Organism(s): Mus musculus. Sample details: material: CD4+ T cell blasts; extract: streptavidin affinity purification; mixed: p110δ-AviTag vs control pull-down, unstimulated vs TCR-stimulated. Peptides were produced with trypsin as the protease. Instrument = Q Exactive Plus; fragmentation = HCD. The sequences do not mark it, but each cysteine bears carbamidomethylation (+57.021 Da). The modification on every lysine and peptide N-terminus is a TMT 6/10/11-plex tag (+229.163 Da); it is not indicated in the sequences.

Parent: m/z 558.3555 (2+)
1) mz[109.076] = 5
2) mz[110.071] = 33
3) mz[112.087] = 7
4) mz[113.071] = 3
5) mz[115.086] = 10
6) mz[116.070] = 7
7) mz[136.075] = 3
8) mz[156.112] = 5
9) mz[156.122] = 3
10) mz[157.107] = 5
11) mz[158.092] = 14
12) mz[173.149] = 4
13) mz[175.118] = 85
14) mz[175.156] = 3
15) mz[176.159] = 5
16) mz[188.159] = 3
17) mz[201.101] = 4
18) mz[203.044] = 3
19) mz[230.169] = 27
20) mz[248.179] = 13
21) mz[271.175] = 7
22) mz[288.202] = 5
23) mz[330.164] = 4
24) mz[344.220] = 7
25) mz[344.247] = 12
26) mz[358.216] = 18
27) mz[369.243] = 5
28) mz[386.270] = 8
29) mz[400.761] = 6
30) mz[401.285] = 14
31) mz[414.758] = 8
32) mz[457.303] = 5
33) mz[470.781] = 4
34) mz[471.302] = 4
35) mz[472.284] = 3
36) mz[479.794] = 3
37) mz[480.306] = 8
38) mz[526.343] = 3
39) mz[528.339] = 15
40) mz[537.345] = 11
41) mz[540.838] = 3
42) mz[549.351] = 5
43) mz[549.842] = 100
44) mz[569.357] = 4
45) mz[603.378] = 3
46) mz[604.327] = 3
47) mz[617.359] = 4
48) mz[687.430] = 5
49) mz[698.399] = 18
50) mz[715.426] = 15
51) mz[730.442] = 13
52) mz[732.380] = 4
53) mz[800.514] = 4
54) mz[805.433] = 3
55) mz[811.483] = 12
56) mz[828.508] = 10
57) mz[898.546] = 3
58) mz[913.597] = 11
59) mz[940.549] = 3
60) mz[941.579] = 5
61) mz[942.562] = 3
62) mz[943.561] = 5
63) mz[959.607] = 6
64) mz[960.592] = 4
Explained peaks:
175.118  y(1)
288.202  y(2)
401.285  y(3)
617.359  y(5)
730.442  y(6)
386.270  b(1)
715.426  b(4)
358.216  b(4)(2+)
828.508  b(5)
414.758  b(5)(2+)
471.302  b(6)(2+)
157.107  y(1)-18
158.092  y(1)-17
271.175  y(2)-17
569.357  b(3)-17
698.399  b(4)-17
811.483  b(5)-17
687.430  a(4)
800.514  a(5)
549.351  parent-18(2+)
549.842  parent-17(2+)
330.164  internal LSE
112.087  immonium R-17
230.169  cleaved tag
Top hit: RLSELLR - 90%
Theoretical neutral mass: 1114.7025 Da
Mass error: -5.4 ppm
Intensity explained: 62%
Cleavages seen: 5 of 6
Observed mass: 1114.696 Da
Residues whose order the peaks leave open: S3-E4